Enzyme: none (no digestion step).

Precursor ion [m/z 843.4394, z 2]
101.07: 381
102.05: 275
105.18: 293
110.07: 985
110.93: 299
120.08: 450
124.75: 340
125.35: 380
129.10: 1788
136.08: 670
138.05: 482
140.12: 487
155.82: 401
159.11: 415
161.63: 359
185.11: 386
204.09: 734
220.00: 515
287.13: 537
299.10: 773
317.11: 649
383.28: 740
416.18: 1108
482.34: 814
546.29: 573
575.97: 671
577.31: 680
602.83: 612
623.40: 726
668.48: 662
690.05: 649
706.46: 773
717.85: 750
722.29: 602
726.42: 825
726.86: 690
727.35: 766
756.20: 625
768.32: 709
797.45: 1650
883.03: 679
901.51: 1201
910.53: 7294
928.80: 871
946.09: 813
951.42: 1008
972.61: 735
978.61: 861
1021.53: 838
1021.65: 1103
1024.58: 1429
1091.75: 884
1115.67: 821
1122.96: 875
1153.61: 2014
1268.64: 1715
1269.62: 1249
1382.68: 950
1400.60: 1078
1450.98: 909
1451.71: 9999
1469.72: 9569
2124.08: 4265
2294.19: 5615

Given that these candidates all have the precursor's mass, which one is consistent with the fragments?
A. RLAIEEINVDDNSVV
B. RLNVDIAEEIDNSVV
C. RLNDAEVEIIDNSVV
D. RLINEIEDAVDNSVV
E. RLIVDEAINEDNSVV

The answer is E.

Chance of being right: 0.99
Identified fragments: 102.05 imm(E), 299.10 int(DNS-18), 317.11 int(DNS), 383.28 b3, 416.18 int(DNSV), 482.34 b4, 577.31 b10^2, 797.45 b7, 910.53 b8, 1024.58 b9, 1153.61 b10, 1268.64 b11, 1382.68 b12, 1451.71 b13-18, 1469.72 b13